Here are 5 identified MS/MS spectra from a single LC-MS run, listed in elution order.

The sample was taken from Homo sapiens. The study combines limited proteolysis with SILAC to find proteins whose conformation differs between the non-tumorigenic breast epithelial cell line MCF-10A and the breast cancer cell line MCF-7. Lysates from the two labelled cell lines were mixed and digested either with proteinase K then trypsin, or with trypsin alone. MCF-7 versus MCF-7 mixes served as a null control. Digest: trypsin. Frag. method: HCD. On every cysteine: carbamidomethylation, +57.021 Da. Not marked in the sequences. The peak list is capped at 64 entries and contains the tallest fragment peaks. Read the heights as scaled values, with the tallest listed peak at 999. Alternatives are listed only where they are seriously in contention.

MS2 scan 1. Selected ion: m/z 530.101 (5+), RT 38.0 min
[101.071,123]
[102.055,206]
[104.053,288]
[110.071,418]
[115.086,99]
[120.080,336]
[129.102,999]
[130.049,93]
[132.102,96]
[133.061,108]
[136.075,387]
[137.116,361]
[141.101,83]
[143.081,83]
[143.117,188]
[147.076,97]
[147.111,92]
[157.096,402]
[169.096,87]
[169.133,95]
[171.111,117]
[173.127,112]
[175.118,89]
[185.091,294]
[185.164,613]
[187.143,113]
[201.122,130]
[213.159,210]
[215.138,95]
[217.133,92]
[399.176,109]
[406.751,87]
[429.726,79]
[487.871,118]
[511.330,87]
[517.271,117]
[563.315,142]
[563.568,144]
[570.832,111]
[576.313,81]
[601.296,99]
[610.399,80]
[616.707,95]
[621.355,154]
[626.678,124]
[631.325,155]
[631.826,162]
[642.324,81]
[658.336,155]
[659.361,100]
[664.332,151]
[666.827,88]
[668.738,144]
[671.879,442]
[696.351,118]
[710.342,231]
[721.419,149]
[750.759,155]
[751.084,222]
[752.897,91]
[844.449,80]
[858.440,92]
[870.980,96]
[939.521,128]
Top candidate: VIPSPFKHADIVTTTTHKTLRGAR [good]
Calculated mass: 2645.4766 Da
Bond coverage: 9 of 23
Ions assigned: 110.071 [imm. H]; 120.080 [imm. F]; 175.118 [y1]; 185.164 [a2]; 213.159 [b2]; 570.832 [y10(2+)]; 621.355 [y11(2+)]; 626.678 [y17(3+)]; 671.879 [y12(2+)]; 721.419 [y13(2+)]; 750.759 [y20(3+)]; 870.980 [y16(2+)]; 939.521 [y17(2+)]

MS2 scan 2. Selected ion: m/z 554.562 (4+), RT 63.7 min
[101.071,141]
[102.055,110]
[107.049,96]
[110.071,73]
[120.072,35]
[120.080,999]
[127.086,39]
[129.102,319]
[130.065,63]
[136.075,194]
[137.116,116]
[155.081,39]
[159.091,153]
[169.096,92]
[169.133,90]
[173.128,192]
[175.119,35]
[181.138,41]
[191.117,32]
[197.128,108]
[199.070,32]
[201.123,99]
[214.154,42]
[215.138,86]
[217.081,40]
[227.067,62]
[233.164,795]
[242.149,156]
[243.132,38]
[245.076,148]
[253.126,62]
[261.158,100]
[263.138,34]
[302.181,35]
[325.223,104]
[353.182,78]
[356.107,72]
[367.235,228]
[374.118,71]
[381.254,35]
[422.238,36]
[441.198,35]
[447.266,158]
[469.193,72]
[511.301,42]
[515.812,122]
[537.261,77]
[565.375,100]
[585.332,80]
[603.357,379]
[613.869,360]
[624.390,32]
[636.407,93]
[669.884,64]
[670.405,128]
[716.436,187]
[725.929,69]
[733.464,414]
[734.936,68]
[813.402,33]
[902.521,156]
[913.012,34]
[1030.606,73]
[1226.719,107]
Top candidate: FIEDELQIPVKWIGVGKSR with an M+1 precursor [good]
Calculated mass: 2213.2208 Da
Bond coverage: 10 of 18
Ions assigned: 101.071 [imm. Q]; 102.055 [imm. E]; 120.080 [imm. F]; 159.091 [imm. W]; 169.133 [int PV-CO]; 175.119 [y1]; 197.128 [int PV]; 214.154 [int LQ-CO]; 215.138 [int IE-CO]; 217.081 [int ED-CO]; 227.067 [int ED-H2O]; 233.164 [a2]; 242.149 [int LQ]; 243.132 [int IE]; 245.076 [int ED]; 261.158 [b2]; 302.181 [y6(2+)]; 325.223 [int PVK]; 356.107 [int EDE-H2O]; 374.118 [int EDE]; 447.266 [y4]; 511.301 [int PVKW]; 515.812 [y9(2+)]; 603.357 [y6]; 613.869 [y11(2+)]; 670.405 [y12(2+)]; 716.436 [y7]; 725.929 [y13-NH3(2+)]; 902.521 [y8]; 913.012 [b16(2+)]; 1030.606 [y9]; 1226.719 [y11]

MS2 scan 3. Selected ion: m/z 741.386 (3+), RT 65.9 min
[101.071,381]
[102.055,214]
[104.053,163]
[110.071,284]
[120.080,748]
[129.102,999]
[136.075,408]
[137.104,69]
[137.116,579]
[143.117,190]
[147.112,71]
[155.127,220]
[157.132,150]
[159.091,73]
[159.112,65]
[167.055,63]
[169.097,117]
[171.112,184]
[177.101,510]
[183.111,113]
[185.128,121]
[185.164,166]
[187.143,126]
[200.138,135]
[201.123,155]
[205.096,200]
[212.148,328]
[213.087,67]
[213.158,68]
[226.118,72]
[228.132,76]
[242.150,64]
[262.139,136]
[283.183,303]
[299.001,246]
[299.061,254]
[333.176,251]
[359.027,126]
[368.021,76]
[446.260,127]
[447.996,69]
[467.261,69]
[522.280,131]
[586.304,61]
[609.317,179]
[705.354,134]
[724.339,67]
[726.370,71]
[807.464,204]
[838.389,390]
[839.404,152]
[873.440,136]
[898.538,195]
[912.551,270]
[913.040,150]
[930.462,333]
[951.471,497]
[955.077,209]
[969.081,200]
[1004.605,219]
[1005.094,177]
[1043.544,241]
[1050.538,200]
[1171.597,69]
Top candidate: GFGDLKSPAGLQVLNDYLADK with an M+1 precursor [good]
Calculated mass: 2220.1426 Da
Bond coverage: 14 of 20
Ions assigned: 101.071 [imm. Q]; 120.080 [imm. F]; 129.102 [y1-H2O]; 136.075 [imm. Y]; 147.112 [y1]; 177.101 [a2]; 205.096 [b2]; 226.118 [int PAG]; 242.150 [int AGL]; 262.139 [y2]; 333.176 [y3]; 446.260 [y4]; 467.261 [int PAGLQ]; 522.280 [b11(2+)]; 586.304 [b12(2+)]; 609.317 [y5]; 705.354 [b7]; 724.339 [y6]; 838.389 [y7]; 873.440 [b9]; 930.462 [b10]; 951.471 [y8]; 1043.544 [b11]; 1050.538 [y9]; 1171.597 [b12]

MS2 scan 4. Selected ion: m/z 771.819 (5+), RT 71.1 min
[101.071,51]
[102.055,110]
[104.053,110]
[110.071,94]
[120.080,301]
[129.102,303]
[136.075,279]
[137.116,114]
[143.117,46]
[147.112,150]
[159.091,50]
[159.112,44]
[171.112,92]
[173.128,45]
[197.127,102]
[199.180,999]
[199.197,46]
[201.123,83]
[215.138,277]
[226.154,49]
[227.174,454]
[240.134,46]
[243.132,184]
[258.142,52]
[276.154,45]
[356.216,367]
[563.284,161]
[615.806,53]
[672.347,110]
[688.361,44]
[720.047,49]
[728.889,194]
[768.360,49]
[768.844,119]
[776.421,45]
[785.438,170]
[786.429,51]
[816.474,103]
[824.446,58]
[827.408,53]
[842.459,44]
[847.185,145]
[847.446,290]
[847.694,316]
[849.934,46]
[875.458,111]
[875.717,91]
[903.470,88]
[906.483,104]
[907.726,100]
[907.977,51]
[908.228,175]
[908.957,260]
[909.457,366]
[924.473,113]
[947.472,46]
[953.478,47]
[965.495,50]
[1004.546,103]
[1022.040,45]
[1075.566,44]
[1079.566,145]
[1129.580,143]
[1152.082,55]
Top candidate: IIELPFQNKHLSMFILLPKDVEDESTGLEKIEK with an M+1 precursor [good]
Calculated mass: 3853.0587 Da
Bond coverage: 12 of 32
Ions assigned: 101.071 [imm. Q]; 102.055 [imm. E]; 104.053 [imm. M]; 110.071 [imm. H]; 120.080 [imm. F]; 129.102 [y1-H2O]; 143.117 [int GL-CO]; 147.112 [y1]; 171.112 [int GL]; 173.128 [int LS-CO]; 199.180 [a2]; 201.123 [int LS]; 215.138 [int IE-CO]; 226.154 [int PK]; 227.174 [b2]; 243.132 [int IE]; 258.142 [y2-H2O]; 276.154 [y2]; 356.216 [b3]; 615.806 [y11-H2O(2+)]; 776.421 [b13(2+)]; 816.474 [y7]; 824.446 [b7-NH3]; 849.934 [b14(2+)]; 906.483 [b15(2+)]; 908.957 [y16(2+)]; 909.457 [y16(2+) M+1]; 924.473 [y24(3+)]; 965.495 [y17(2+)]; 1004.546 [y9]; 1022.040 [y18(2+)]

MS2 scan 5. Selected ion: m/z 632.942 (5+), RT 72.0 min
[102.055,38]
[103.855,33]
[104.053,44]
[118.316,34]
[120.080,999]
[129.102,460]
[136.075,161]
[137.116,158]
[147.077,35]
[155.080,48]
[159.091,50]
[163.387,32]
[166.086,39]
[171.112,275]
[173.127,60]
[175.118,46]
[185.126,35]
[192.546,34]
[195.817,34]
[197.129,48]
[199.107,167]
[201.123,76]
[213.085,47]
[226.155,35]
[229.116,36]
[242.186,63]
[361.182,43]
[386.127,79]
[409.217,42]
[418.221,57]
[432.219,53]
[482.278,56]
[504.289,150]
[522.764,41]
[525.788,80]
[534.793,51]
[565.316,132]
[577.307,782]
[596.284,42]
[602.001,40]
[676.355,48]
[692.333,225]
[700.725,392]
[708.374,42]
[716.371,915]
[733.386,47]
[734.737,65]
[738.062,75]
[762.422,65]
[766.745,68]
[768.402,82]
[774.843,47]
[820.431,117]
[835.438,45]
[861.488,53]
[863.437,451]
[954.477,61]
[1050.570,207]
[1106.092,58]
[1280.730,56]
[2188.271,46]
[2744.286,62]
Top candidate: IRSFPDFPTPGVVFRDISPVLKDPASFR [good]
Calculated mass: 3159.6869 Da
Bond coverage: 10 of 27
Ions assigned: 120.080 [imm. F]; 155.080 [int PG]; 171.112 [int PT-CO]; 173.127 [int IS-CO]; 175.118 [y1]; 197.129 [int PV]; 199.107 [int PT]; 201.123 [int IS]; 213.085 [int PD]; 229.116 [int DI]; 242.186 [int LK]; 409.217 [y3]; 432.219 [b7(2+)]; 504.289 [b4]; 522.764 [b9-NH3(2+)]; 565.316 [y10(2+)]; 577.307 [y5]; 692.333 [y6]; 700.725 [y19(3+)]; 716.371 [b6]; 766.745 [y21(3+)]; 820.431 [y7]; 835.438 [a7]; 863.437 [b7]; 1050.570 [y19(2+)]; 1106.092 [b20-NH3(2+)]